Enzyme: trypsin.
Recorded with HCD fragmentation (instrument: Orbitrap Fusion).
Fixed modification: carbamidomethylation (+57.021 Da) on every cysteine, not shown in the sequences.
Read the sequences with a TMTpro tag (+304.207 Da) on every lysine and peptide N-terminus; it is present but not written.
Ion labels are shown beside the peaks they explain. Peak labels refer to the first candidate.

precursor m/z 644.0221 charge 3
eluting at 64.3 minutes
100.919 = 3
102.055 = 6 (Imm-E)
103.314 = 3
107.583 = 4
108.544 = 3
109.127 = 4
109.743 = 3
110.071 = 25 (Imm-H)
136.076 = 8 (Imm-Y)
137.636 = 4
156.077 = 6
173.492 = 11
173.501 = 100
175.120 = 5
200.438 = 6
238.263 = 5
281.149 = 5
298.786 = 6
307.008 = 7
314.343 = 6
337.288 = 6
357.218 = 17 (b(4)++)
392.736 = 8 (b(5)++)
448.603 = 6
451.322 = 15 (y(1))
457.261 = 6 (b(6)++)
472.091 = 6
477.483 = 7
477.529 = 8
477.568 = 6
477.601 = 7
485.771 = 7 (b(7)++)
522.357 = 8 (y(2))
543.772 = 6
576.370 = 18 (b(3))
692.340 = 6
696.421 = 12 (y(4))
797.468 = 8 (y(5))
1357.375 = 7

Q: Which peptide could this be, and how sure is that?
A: VTAHAEGYTSSAK 99%